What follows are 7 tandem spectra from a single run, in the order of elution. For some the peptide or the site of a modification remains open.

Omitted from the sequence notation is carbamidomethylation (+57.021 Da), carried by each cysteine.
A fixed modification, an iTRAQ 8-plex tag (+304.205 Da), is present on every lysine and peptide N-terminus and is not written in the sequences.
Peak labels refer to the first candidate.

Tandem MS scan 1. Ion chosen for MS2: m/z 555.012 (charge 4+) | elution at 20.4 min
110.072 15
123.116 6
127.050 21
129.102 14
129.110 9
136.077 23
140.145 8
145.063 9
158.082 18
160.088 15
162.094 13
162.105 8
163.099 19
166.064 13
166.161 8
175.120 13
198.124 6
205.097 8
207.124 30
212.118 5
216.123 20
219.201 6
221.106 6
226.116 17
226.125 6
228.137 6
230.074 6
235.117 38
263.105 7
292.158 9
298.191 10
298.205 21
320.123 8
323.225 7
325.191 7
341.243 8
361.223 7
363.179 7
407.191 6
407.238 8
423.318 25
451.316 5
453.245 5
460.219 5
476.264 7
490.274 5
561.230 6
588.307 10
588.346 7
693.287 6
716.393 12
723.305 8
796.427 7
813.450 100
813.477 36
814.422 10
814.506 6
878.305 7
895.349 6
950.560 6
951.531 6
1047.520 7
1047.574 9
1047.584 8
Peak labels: no assignments
Candidate sequences: unknown

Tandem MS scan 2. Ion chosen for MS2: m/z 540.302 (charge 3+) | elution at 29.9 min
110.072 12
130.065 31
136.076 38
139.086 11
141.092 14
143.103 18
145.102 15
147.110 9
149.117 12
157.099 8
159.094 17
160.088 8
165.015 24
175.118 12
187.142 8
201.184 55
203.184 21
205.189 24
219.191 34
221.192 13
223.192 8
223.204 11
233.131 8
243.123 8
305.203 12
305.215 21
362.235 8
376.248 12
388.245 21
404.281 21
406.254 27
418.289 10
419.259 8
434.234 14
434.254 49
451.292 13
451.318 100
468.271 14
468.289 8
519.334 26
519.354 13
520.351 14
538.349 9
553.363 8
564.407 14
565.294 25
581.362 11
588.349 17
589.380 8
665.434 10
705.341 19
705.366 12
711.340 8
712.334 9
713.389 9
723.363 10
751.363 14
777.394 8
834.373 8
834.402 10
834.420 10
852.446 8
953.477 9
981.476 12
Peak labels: no assignments
Candidate sequences: not identified

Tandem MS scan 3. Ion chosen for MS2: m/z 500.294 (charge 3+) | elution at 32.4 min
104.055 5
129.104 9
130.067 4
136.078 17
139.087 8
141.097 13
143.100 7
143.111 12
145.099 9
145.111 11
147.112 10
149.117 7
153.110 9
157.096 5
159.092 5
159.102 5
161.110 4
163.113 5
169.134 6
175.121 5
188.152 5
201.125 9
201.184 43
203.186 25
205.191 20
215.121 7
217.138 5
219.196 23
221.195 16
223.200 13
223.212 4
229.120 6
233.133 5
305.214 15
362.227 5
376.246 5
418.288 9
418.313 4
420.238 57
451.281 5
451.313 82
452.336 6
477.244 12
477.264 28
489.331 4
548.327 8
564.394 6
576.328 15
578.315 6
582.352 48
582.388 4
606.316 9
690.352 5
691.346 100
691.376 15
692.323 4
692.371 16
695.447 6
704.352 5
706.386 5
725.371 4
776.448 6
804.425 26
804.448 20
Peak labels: 159.09 W immonium; 305.21 intact tag; 420.24 b1; 451.31 y1; 564.39 y2; 578.32 a2; 606.32 b2
Candidate sequences:
1. DWVETLK 35%

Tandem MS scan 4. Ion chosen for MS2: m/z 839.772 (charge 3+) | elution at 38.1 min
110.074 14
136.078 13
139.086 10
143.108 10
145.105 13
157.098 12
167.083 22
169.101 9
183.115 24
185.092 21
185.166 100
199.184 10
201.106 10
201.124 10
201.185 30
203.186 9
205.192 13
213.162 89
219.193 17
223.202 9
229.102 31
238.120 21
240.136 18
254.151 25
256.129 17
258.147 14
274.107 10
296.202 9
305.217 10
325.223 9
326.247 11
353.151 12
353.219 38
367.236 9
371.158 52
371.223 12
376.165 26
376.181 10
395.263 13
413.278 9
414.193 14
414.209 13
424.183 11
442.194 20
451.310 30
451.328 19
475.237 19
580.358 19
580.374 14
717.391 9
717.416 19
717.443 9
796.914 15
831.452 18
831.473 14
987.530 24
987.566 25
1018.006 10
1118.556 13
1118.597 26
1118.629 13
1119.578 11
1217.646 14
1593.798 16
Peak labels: no assignments
Candidate sequences: not identified

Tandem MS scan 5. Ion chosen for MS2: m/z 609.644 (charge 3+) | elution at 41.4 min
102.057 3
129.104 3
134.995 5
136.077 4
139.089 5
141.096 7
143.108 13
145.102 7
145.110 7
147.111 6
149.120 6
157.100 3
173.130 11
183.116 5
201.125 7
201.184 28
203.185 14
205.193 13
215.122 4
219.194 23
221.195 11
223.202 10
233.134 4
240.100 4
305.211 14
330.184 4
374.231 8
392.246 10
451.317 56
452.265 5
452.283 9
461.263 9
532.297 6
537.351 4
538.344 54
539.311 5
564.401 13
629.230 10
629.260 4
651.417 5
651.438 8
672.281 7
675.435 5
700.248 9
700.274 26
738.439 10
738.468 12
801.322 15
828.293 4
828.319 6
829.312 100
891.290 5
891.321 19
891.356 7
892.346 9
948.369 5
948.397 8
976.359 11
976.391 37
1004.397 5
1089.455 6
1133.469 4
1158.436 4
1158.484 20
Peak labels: no assignments
Candidate sequences: not identified

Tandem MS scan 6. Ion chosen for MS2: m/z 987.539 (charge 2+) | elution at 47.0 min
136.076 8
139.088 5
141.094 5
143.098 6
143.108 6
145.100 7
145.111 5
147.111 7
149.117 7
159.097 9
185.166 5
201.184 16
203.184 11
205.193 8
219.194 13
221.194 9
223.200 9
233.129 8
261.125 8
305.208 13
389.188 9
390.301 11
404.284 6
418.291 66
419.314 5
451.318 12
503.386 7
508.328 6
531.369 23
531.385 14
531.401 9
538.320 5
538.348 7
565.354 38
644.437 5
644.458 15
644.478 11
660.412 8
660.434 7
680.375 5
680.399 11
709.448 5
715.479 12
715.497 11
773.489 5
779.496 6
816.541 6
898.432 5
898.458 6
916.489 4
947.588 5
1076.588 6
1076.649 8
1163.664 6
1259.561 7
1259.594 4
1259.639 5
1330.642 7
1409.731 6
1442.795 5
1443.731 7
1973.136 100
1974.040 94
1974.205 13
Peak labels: no assignments
Candidate sequences: unassigned

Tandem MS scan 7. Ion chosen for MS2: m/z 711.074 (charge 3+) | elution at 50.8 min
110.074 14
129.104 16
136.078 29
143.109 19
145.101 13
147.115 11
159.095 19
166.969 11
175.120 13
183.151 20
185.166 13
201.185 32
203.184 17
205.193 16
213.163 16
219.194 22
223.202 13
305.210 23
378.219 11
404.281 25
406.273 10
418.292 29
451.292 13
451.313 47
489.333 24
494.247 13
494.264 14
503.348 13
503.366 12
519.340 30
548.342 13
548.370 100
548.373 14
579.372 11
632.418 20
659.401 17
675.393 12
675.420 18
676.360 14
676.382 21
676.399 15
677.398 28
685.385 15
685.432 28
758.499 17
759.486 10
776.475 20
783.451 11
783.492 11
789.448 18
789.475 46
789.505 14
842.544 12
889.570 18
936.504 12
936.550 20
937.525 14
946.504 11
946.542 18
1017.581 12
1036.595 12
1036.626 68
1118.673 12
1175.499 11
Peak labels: no assignments
Candidate sequences: none found

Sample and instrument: The specimen is from Felis catus. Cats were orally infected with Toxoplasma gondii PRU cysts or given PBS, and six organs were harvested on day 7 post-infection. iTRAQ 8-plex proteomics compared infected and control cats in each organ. Sample details: time: 7 days post-infection. enzyme=trypsin. Note that the instrument was TripleTOF 5600.